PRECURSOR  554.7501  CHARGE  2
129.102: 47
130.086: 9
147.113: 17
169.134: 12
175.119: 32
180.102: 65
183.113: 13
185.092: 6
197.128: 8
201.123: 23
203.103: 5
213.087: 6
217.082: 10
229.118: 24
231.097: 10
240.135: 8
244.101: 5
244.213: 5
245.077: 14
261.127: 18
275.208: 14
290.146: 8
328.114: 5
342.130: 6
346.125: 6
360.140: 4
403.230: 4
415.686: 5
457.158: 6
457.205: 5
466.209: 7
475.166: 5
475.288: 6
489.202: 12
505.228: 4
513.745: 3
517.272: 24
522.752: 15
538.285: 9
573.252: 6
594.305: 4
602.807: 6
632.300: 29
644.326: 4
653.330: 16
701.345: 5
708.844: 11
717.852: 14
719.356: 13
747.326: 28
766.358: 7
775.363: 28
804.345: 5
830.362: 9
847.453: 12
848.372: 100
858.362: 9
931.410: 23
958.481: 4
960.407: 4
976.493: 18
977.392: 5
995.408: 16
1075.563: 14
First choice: IM[Oxidation]TDDNIDR
ID confidence: very high, 99%
Monoisotopic mass: 1107.4866 Da | Share of listed intensity explained: 38% | From protein: Uncharacterized protein (EHI_035980, C4M7F7) | Protein positions: 505-513 | Neutral mass: 1107.486 Da
Annotated peaks: 848.372 = y7, 175.119 = y1, 632.300 = y5, 747.326 = y6, 517.272 = y4, 931.410 = y8-CH4SO, 261.127 = b2, 995.408 = y8, 522.752 = parent-CH4SO++, 489.202 = y8-H2O++, 830.362 = y7-H2O, 197.128 = b2-CH4SO, 290.146 = y2, 415.686 = y7-H2O++, 977.392 = y8-H2O, 403.230 = y3

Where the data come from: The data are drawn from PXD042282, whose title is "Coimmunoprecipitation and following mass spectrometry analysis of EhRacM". The sample was taken from Entamoeba histolytica HM-1:IMSS. Sample details: strain: HM-1:IMSS; material: trophozoites; genotype: HA-EhRacM overexpression; treatment: DSP crosslinking; medium: BIS medium; extract: anti-HA co-immunoprecipitation eluate. Enzyme: trypsin. The mass spectrometer was Orbitrap Fusion Lumos.